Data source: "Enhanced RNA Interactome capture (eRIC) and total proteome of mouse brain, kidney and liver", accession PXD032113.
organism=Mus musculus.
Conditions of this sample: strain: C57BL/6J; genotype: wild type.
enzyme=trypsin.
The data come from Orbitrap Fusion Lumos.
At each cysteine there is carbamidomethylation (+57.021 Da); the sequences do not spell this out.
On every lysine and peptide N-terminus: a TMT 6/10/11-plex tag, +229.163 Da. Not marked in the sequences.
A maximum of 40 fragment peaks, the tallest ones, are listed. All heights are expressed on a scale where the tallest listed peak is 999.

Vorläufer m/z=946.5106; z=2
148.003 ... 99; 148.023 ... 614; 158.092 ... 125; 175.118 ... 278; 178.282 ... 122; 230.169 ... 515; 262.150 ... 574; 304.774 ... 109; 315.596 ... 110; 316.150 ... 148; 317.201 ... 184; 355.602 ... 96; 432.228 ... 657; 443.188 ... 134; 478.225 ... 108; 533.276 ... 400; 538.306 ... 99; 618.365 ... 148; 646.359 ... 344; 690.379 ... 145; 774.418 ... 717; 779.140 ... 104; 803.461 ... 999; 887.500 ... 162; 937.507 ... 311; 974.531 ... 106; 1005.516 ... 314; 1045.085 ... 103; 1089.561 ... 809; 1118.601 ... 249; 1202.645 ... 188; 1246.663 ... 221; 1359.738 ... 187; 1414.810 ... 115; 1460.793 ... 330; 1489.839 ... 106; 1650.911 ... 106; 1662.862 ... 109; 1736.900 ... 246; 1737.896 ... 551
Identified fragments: 175.118 (y1 +R); 262.150 (y2 +S); 478.225 (y4 +SE); 690.379 (y6 +LV); 803.461 (y7 +L); 1005.516 (y9 +SD); 1118.601 (y10 +I); 1246.663 (y11 +Q); 1359.738 (y12 +L); 1460.793 (y13 +T); 317.201 (b1 +S); 432.228 (b2 +D); 533.276 (b3 +T); 646.359 (b4 +L); 774.418 (b5 +Q); 887.500 (b6 +I); 974.531 (b7 +S); 1089.561 (b8 +D); 1202.645 (b9 +L); 158.092 (y1-NH3); 618.365 (a4); 937.507 (parent-H2O(2+)); 316.150 (ISD internal); 230.169 (intact tag)
Likeliest peptide: SDTLQISDLLVSESR
Confidence in the match: 0.99
Runners-up: none found
Chemical formula: C77[13C]4H139N20[15N]O30
Theoretical neutral mass: 1891.0101 Da
Share of listed intensity explained: 74%
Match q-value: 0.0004
Protein: Microtubule-associated protein 2 (Map2, P20357)
Position in protein: 1258-1272
Order not fixed by the main ion series: L10-V11, S12-E13